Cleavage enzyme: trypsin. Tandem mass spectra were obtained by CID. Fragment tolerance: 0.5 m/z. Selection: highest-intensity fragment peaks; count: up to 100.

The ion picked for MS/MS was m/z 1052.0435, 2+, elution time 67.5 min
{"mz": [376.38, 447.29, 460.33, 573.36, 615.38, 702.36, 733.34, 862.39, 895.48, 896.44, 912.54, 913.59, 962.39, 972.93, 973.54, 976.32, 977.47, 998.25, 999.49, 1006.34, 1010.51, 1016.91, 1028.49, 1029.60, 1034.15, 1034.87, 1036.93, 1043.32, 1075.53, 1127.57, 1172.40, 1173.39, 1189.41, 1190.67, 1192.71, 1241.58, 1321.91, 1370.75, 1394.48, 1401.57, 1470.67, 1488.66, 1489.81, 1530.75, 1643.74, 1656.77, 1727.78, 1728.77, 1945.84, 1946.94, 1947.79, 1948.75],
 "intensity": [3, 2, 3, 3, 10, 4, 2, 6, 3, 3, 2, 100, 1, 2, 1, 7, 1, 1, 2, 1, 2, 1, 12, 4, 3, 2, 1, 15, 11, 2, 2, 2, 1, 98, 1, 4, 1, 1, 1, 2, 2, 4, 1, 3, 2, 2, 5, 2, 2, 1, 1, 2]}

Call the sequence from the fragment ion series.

Precursor: m/z 1052.0435; charge: 2+; neutral mass: 2102.072 Da.

The y ladder begins at 19.018 (water plus a proton) and is read from the C-terminus:
y1 376.38: +357.36 = K(+229.16)
y2 447.29: +70.91 = A
y4 615.38: +168.09 = tentatively A + P, order unknown
y5 702.36: +86.98 = S
y7 913.59: +211.23 = tentatively N + P, order unknown
y8 1028.49: +114.90 = D
y9 1127.57: +99.08 = V
y10 1241.58: +114.01 = N
y12 1530.75: +289.17 = tentatively C(+57.02) + E, order unknown
Step from the final y ion to the whole peptide (MH+): 572.33 = unidentified residues

The b-ion series, read from the N-terminus, with a start of 1.007 (one proton):
b2 460.33: +459.32 = tentatively D + D, or E + T, or M + V, after taking off the terminal +229.16, order unknown
b3 573.36: +113.03 = L/I
b4 733.34: +159.98 = C(+57.02)
b5 862.39: +129.05 = E
b6 976.32: +113.93 = N
b7 1075.53: +99.21 = V
b8 1190.67: +115.14 = D
b? 1488.66: +297.99 = unidentified residues
b? 1656.77: +168.11 = tentatively A + P, order unknown
b? 1727.78: +71.01 = A
Taking water and the last b ion from MH+ leaves 357.29 = K(+229.16)

What the steps support is <gap 459.32>LC(cam)ENVD<gap 211.23>S<gap 168.11>AK(tmt); they leave the rest open. L is written for L/I.

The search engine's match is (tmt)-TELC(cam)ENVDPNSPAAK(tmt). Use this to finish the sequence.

- (tmt)-TE: calculated 459.253, observed 459.32
- PN: calculated 211.096, observed 211.23
- PA: calculated 168.090, observed 168.11
Whole peptide: calculated 2102.072 Da, measured 2102.072.

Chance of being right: 99%
Annotation: y1 (376.38), y2 (447.29), b2 (460.33), b3 (573.36), y4 (615.38), y5 (702.36), b4 (733.34), b5 (862.39), y7-H2O (895.48), y7 (913.59), b6 (976.32), b6 iso1 (977.47), y8-H2O (1010.51), y8 (1028.49), y8 iso1 (1029.60), parent-H2O++ (1043.32), b7 (1075.53), y9 (1127.57), b8 (1190.67), y10 (1241.58), b11-H2O (1470.67), b11 (1488.66), b11 iso1 (1489.81), y12 (1530.75), b13 (1656.77), b14 (1727.78), b14 iso1 (1728.77)